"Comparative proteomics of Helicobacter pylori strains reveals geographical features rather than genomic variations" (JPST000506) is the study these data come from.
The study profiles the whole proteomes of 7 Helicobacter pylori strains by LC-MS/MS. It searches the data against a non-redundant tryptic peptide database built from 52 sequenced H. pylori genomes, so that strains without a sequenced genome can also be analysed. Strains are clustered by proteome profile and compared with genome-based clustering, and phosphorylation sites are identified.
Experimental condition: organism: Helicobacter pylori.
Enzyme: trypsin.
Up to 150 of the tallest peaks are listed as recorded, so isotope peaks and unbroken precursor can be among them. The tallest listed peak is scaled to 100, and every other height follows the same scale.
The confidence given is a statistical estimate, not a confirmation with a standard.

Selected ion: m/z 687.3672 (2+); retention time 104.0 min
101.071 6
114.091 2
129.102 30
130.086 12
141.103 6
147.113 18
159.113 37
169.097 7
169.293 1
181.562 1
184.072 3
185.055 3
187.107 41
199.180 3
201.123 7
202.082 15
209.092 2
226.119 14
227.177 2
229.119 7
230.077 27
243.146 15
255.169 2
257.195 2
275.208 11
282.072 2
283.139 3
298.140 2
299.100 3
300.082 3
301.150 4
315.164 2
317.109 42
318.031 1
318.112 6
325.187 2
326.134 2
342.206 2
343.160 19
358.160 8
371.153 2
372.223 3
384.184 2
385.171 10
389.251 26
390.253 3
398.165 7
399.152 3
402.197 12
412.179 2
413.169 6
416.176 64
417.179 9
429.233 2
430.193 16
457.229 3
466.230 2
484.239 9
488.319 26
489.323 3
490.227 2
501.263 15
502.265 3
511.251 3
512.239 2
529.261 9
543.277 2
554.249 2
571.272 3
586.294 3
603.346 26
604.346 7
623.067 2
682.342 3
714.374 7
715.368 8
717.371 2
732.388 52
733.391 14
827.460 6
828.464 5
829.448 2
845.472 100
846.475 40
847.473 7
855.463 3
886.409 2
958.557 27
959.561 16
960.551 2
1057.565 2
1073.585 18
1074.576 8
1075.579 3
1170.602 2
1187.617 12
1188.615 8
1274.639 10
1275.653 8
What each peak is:
ion	m/z
y1 +K	147.113
y2 +K	275.208
y3 +N	389.251
y4 +V	488.319
y5 +D	603.346
y6 +E	732.388
y7 +L	845.472
y8 +I	958.557
y9 +D	1073.585
y10 +N	1187.617
b2 +VS	187.107
b3 +N	301.150
b4 +D	416.176
b5 +I	529.261
b8 +LED	886.409
y1-H2O	129.102
y1-NH3	130.086
y2-H2O	257.195
y3-NH3	372.223
y6-H2O	714.374
y6-NH3	715.368
y7-H2O	827.460
y10-NH3	1170.602
b2-H2O	169.097
b3-H2O	283.139
b4-H2O	398.165
b4-NH3	399.152
b5-H2O	511.251
b5-NH3	512.239
a2	159.113
a5	501.263
int(SN-H2O)	184.072
int(IL-CO)	199.180
int(DI-CO)	201.123
int(SN)	202.082
int(IL)	227.177
int(DI)	229.119
int(ND)	230.077
int(NK)	243.146
int(SND-H2O)	299.100
int(SND)	317.109
int(NDI)	343.160
int(LED)	358.160
int(SNDI)	430.193
int(LEDV)	457.229
int(SND) isotope	318.112
y3 isotope	390.253
b4 isotope	417.179
y4 isotope	489.323
a5 isotope	502.265
y5 isotope	604.346
y6 isotope	733.391
y7-H2O isotope	828.464
y7 isotope	846.475
y7 2nd isotope	847.473
y8 isotope	959.561
y10 isotope	1188.615
Proposed sequence: VSNDILEDVNKK
Certainty: 99%
Other candidates: none in contention
Mods: none
Chemical formula: C58H100N16O22
Share of listed intensity explained: 85%
Bonds covered: 10 of 11
Observed mass: 1372.720 Da